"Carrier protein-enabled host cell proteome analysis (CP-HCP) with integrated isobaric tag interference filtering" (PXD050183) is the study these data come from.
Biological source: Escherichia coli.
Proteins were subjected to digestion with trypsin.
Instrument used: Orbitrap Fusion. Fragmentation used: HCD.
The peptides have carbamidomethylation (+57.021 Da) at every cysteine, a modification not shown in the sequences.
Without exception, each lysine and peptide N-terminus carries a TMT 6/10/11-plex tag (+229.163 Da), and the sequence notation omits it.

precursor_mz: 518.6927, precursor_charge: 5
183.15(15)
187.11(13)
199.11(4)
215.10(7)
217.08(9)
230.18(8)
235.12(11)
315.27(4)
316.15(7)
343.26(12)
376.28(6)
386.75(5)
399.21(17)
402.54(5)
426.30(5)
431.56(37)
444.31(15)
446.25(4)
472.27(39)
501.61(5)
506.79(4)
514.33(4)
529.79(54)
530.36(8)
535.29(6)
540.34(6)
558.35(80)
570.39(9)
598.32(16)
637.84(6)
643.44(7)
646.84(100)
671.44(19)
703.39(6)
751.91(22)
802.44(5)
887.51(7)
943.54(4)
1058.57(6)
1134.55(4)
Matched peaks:
646.84 → y9 2+
558.35 → b3
529.79 → y7 2+
472.27 → y6 2+
431.56 → y9 3+
751.91 → y11 2+
671.44 → b4
399.21 → y8 3+
598.32 → y8 2+
444.31 → b2
187.11 → internal DV-CO
235.12 → internal PH
570.39 → y3
217.08 → internal TD
530.36 → a3
887.51 → b6
215.10 → internal DV
643.44 → a4
316.15 → internal TDV
703.39 → y10 2+
535.29 → y12 3+
376.28 → y1
540.34 → b3-H2O
1058.57 → y7
501.61 → y11 3+
802.44 → y12 2+
426.30 → b2-H2O
199.11 → internal TP
943.54 → y6
First choice: ITNITDVTPIPHN[+0.9840]GCRPPK (high)
Chemical formula: C108[13C]8H191N29[15N]2O33S
Matched intensity: 88%
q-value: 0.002
Measured neutral mass: 2588.427 Da
Stretches of unproven order: I1-T2, T5-D6, G14-R16